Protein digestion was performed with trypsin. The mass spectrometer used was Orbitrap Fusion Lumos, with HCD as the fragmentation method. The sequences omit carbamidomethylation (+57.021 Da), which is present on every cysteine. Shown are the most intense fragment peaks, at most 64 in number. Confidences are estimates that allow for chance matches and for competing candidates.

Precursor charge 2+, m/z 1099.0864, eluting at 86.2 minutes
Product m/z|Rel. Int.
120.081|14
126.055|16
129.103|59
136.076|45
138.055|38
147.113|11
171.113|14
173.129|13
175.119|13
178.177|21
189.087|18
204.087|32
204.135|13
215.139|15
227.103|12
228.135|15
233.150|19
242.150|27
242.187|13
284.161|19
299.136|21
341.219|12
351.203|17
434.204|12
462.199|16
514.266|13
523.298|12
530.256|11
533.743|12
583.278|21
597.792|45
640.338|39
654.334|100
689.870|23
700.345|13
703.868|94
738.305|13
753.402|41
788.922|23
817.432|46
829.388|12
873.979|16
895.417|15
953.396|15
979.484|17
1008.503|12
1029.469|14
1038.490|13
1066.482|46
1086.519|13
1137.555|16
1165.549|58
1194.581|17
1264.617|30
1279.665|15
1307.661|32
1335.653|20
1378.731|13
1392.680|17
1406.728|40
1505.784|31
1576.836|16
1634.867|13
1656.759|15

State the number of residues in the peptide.
Peptide length = 22 residues.

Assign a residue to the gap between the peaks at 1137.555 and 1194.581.
gap=57.026; residue=glycine (G); residue mass=57.021

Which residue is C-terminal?
Leucine or isoleucine (L/I).

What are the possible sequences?
KLPETGTHDSAGLVVAGLMSTL 0.99

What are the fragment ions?
215.139 (y2-H2O), 228.135 (int VAG), 233.150 (y2), 242.150 (int AGL), 242.187 (b2), 341.219 (int AGLV), 597.792 (b12++), 654.334 (b13++), 703.868 (b14++), 753.402 (b15++), 788.922 (b16++), 817.432 (b17++), 873.979 (b18++), 979.484 (b9), 1137.555 (b11), 1194.581 (b12), 1279.665 (a13), 1307.661 (b13), 1378.731 (a14), 1406.728 (b14), 1576.836 (b16)

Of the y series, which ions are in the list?
y2.